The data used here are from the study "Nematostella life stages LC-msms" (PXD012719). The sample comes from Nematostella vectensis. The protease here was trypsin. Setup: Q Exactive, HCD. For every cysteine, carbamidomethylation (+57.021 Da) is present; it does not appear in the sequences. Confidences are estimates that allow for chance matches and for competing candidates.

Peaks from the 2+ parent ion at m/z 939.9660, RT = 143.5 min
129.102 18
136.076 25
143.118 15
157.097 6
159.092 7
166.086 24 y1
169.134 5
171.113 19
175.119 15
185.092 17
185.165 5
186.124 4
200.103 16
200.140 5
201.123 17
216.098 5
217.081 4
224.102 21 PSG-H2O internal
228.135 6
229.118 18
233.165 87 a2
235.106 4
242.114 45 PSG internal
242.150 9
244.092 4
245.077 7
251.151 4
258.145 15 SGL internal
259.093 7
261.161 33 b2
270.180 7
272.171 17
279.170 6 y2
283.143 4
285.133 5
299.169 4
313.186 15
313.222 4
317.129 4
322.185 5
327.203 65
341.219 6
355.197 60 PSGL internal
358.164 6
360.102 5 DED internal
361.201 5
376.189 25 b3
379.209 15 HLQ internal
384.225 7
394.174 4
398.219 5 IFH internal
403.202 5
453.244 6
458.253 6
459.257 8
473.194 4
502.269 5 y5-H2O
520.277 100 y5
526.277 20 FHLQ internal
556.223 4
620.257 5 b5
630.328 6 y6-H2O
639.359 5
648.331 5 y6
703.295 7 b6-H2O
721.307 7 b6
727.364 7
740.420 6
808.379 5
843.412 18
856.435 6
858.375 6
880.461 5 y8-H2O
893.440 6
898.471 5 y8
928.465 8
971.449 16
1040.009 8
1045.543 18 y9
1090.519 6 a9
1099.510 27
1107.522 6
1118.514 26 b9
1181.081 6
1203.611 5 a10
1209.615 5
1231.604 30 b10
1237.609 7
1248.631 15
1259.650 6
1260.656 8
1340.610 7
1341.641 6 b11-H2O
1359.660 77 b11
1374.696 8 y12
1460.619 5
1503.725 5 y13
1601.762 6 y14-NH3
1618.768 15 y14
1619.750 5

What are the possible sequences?
FLDEDTIFHLQPSGLF (prob. 99%)